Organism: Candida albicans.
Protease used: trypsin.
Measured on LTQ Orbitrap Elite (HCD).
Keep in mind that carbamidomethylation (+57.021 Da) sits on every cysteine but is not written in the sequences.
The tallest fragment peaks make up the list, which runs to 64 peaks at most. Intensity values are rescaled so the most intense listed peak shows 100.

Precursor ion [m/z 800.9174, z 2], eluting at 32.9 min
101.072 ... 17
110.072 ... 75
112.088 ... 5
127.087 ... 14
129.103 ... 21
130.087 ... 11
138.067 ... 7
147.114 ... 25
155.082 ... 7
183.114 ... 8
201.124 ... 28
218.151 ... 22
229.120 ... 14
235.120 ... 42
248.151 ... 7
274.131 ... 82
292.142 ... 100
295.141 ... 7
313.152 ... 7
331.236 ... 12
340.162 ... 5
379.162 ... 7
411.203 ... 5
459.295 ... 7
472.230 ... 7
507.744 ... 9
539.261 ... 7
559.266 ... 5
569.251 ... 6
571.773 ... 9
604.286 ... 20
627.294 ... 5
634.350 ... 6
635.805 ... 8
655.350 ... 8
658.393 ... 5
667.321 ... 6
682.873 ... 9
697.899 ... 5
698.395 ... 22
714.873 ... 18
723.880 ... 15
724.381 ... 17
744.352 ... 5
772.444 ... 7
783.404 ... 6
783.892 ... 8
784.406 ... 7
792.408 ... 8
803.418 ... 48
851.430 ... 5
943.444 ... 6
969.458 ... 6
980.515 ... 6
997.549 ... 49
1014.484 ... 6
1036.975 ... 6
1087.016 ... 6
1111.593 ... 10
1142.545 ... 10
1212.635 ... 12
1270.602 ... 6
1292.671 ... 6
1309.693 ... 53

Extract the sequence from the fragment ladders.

Charge 2+ and m/z 800.9174 put the neutral mass of the precursor at 1599.820 Da.

With water plus a proton (19.018) as the starting point, the y ladder from the C-terminus reads:
y1 147.114: +128.096 = K
y2 218.151: +71.037 = A
y3 331.236: +113.085 = L/I
y4 459.295: +128.059 = Q
y6 658.393: +199.098 = perhaps A + Q (order unknown)
y 997.549: +339.156 = a gap (residues unknown)
y 1111.593: +114.044 = N
y 1212.635: +101.042 = T
y 1309.693: +97.058 = P
Delta mass, final y ion to intact peptide (MH+): 291.13 = perhaps Q + Y (order unknown)

Beginning at a proton (1.007), read the b ions from the N-terminus:
b2 155.082: +154.075 = perhaps G + P (order unknown)
b3 292.142: +137.060 = H
b 604.286: +312.144 = a gap (residues unknown)
b 943.444: +339.158 = a gap (residues unknown)
b 1014.484: +71.040 = A
b 1142.545: +128.061 = Q
b 1270.602: +128.057 = Q
Going from the last b ion to the whole peptide (MH+ minus water): 312.21 = maybe R + R

Putting the steps together: [154.075]HPTN[339.158]AQQLAK. This is not a full sequence. L is written for L/I.

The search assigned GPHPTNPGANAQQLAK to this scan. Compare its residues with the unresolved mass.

GP weighs 154.074, for the gap of 154.075.
PGAN weighs 339.154, for the gap of 339.158.
Total: 1599.812 Da calculated, 1599.820 Da from the precursor.

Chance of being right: 99%
Ions assigned:
147.114: y1
218.151: y2
331.236: y3
459.295: y4
658.393: y6
997.549: y10
1111.593: y11
1212.635: y12
1309.693: y13
655.350: y13^2
723.880: y14^2
155.082: b2
292.142: b3
604.286: b6
943.444: b10
472.230: b10^2
1014.484: b11
507.744: b11^2
1142.545: b12
571.773: b12^2
1270.602: b13
635.805: b13^2
129.103: y1-18
130.087: y1-17
201.124: y2-17
980.515: y10-17
1292.671: y13-17
714.873: y14-18^2
274.131: b3-18
627.294: b13-17^2
127.087: a2
792.408: precursor-17^2
235.120: int(PH)
295.141: int(PTN-18)
313.152: int(PTN)
340.162: int(NPGA)
411.203: int(PGANA)
539.261: int(PGANAQ)
101.072: immonium Q
110.072: immonium H
724.381: y14^2 13C